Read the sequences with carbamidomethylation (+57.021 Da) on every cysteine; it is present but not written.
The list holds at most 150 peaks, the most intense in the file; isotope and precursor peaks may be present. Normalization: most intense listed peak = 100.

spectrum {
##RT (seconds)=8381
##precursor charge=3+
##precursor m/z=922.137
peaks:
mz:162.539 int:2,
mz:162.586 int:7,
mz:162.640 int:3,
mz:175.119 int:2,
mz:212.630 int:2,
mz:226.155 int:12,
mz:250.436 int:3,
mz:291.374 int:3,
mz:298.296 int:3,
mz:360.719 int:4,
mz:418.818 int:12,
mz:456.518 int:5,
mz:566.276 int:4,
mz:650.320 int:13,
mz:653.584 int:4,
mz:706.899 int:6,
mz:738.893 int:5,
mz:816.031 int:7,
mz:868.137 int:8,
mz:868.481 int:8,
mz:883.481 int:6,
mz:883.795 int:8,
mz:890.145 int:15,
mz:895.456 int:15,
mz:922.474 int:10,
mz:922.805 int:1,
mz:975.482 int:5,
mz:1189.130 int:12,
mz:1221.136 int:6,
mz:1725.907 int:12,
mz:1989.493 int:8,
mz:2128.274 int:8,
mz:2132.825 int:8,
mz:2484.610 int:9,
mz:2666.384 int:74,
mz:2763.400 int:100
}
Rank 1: KPS[+79.9663]LQLLDTPDGLRDLGTLELM[+15.9949]SR
Certainty: toss-up
Precursor neutral mass: 2763.389 Da
Fragment ions: 175.119 = y1; 738.893 = y13^2; 895.456 = y16^2; 226.155 = b2; 975.482 = b8; 706.899 = y13-CH4SO^2; 1725.907 = y16-CH4SO; 1221.136 = y22-H3PO4^2

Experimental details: Sample from Carassius carassius. Experimental condition: material: brain; extract: phosphopeptides (TiO2 enrichment). Proteolysis: trypsin. Data were collected on Q Exactive.